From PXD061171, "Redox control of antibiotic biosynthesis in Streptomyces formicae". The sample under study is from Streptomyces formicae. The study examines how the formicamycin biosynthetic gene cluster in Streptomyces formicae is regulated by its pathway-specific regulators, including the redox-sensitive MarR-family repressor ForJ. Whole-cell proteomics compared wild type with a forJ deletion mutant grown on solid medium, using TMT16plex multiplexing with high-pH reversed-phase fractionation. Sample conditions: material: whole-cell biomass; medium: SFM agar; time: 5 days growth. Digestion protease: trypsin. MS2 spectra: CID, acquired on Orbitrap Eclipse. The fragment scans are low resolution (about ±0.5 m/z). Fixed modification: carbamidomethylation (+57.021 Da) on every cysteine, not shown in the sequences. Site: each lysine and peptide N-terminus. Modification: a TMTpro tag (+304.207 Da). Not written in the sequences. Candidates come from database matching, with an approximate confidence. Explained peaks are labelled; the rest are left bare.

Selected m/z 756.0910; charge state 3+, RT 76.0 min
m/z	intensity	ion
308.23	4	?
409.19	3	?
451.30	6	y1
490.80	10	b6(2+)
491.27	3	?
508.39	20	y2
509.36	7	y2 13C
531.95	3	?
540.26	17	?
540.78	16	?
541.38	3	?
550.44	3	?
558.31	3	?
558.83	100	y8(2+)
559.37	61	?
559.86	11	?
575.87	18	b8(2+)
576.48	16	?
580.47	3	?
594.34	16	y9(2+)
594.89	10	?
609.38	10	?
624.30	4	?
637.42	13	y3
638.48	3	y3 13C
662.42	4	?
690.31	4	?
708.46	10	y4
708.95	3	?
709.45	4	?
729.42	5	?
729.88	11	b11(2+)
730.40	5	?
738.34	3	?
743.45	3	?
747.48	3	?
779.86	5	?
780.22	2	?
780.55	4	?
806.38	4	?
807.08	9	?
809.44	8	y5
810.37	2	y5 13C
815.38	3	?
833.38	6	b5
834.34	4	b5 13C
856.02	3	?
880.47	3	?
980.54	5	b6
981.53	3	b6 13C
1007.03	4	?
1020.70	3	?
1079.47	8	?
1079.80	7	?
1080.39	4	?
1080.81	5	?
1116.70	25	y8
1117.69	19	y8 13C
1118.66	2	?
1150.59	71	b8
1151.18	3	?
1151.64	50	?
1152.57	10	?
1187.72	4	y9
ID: VQEGDFVAPPITAEGK
Match confidence: 99%
Backbone bonds with an ion: 9 of 15; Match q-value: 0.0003; From protein: Glutamate synthase [NADPH] small chain (KY5_2000c, A0A291Q648); Position in protein: 268-283; Residues the ladder does not order: V1-D5, P9-I11